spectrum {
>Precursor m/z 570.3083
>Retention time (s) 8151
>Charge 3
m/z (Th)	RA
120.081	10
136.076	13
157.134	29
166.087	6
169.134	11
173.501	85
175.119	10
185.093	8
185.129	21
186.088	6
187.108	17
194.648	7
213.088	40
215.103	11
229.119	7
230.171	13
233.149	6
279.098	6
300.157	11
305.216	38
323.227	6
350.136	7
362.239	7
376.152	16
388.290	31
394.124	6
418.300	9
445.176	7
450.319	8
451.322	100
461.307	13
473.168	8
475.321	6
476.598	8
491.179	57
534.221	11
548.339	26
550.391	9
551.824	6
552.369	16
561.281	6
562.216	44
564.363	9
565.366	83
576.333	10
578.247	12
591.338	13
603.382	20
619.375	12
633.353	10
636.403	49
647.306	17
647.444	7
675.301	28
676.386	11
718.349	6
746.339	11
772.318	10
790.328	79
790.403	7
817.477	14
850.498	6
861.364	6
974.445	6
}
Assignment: LAPDYDALDVANK(+304.21), probability 99%
Mods: a TMTpro tag on K13
Molecular formula: C70[13C]7H122N16[15N]2O25
Backbone bonds with an ion: 8 of 12
Protein match: Large ribosomal subunit protein uL23 (Rpl23a, P62751)
Location: 140-152
Taxon: Mus musculus
Precursor neutral mass: 1707.903 Da
Annotation: 451.32 y1, 565.37 y2, 491.18 int. PDYD, 636.40 y3, 562.22 int. PDYDA, 305.22 intact tag, 157.13 a2, 675.30 b6, 548.34 y2-NH3, 185.13 b2, 647.31 a6, 376.15 int. PDY, 136.08 imm Y, 619.38 y3-NH3, 746.34 b7, 300.16 int. DAL, 350.14 int. YDA, 974.45 b9, 850.50 y5, 394.12 int. DYD

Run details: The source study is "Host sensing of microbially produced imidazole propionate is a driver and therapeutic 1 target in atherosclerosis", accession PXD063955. The sample comes from Mus musculus. enzyme=trypsin. Acquisition details: instrument Orbitrap Fusion, fragmentation HCD.